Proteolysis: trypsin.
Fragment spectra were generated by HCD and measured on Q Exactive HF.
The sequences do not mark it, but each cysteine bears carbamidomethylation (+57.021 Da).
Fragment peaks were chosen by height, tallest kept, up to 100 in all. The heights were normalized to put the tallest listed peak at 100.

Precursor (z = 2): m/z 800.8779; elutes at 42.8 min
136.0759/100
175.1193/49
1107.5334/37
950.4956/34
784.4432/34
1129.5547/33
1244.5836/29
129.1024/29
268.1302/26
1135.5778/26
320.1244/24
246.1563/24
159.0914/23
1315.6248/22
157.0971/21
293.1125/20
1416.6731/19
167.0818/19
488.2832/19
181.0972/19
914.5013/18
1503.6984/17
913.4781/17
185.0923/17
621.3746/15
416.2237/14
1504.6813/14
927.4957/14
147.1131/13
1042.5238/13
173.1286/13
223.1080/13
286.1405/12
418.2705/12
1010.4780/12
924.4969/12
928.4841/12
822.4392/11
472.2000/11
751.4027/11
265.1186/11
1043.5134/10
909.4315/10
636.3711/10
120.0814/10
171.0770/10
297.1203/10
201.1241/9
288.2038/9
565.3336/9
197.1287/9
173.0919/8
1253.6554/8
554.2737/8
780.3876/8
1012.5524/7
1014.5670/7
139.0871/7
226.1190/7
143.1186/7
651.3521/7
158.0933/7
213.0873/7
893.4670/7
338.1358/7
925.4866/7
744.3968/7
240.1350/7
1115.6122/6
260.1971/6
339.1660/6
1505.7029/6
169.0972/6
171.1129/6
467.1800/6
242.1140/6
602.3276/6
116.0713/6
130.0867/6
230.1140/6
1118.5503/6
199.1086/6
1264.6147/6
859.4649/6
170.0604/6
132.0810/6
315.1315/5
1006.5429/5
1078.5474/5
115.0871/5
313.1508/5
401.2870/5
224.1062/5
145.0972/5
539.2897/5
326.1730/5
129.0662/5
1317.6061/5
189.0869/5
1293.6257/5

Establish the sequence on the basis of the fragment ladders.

Neutral mass 1599.741 Da (precursor m/z 800.8779, 2+).

y ladder as read from the C-terminus, with water plus a proton (19.018) as the base:
y1 175.1193: +156.1015 = R
y2 288.2038: +113.0845 = L/I
y3 401.2870: +113.0832 = L/I
y5 621.3746: +220.0876 = a gap, perhaps G + Y
y6 784.4432: +163.0686 = Y
y7 913.4781: +129.0349 = E
y8 1042.5238: +129.0457 = E
y9 1129.5547: +87.0309 = S
y10 1244.5836: +115.0289 = D
y11 1315.6248: +71.0412 = A
y12 1416.6731: +101.0483 = T
y13 1503.6984: +87.0253 = S
Whole peptide (MH+) minus the last y ion: 97.05 = P

b ladder from the N-terminus, baseline proton = 1.007:
b2 185.0923: +184.0850 = a gap, perhaps P + S
b3 286.1405: +101.0482 = T
b 472.2000: +186.0595 = a gap, perhaps W, or A + D, or E + G

Putting the steps together: PSTADSEEY<gap 220.0876>LLR. This is not a full sequence. Leu and Ile weigh the same, so both are written L.

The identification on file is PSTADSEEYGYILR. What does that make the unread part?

The gap of 220.0876 is GY, calculated 220.085.
Its calculated mass is 1599.742 Da, and the precursor gives 1599.741.

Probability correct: 99%
Fragment annotation:
136.0759: immonium Y
157.0971: a2+
158.0933: y1-NH3+
167.0818: b2-H2O+
175.1193: y1+
185.0923: b2+
268.1302: b3-H2O+
286.1405: b3+
288.2038: y2+
339.1660: b4-H2O+
401.2870: y3+
472.2000: b5+
621.3746: y5+
784.4432: y6+
913.4781: y7+
1042.5238: y8+
1129.5547: y9+
1244.5836: y10+
1315.6248: y11+
1416.6731: y12+
1503.6984: y13+